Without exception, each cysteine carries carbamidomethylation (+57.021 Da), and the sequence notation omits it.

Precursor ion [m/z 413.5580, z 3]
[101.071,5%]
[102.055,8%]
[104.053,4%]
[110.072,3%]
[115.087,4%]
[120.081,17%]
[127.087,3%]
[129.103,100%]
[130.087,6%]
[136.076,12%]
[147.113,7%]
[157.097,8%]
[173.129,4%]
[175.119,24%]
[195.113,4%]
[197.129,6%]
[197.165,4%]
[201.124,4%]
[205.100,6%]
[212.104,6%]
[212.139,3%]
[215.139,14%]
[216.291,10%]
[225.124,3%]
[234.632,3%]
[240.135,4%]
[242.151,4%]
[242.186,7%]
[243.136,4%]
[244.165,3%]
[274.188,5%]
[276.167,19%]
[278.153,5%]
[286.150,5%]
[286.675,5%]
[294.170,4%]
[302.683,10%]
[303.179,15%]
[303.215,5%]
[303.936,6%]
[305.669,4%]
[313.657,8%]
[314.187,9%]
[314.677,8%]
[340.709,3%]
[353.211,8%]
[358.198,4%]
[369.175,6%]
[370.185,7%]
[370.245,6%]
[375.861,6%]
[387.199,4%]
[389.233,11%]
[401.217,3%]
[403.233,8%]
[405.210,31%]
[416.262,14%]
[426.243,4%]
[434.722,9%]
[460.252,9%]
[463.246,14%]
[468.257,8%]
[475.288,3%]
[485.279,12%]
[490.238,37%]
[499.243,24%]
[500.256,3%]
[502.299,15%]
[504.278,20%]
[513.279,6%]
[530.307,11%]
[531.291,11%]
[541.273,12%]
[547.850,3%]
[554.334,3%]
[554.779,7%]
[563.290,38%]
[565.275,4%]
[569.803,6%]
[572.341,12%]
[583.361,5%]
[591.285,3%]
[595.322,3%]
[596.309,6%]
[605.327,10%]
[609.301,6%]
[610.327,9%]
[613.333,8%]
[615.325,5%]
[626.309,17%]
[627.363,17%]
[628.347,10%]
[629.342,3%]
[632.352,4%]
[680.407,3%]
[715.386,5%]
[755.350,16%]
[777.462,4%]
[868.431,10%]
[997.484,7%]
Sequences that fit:
- LKELEYCKR (prob. 99%)
Molecular formula: C54H91N15O16S
Monoisotopic mass: 1237.6489 Da
Precursor error: +2.6 ppm
Protein match: Protein POF1B (Pof1b, Q8K4L4)
Position in protein: 417-425
Species: Mus musculus
Precursor neutral mass: 1237.652 Da
Order not fixed by the main ion series: none
Assigned peaks: imm. E = 102.055, imm. Y = 136.076, y1 = 175.119, b2 = 242.186, y2 = 303.215, y4(2+) = 313.657, y5-H2O(2+) = 369.175, y8(3+) = 375.861, y6(2+) = 434.722, y3 = 463.246, y7-H2O(2+) = 490.238, y7(2+) = 499.243, y8-NH3(2+) = 554.779, y8(2+) = 563.290, y4 = 626.309, y5 = 755.350, y6 = 868.431, y7 = 997.484
Probably mixed in: KRAEFTVETR/3 at m/z 412.90, with y2 = 276.167, y3 = 405.210, y4 = 504.278, y5 = 605.327, b5 = 632.352

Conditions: This sample is of Mus musculus origin. Conditions of this sample: genotype: wild type; health: healthy. The peptides come from proteins digested with trypsin. Fragment spectra were generated by HCD and measured on Q Exactive HF-X.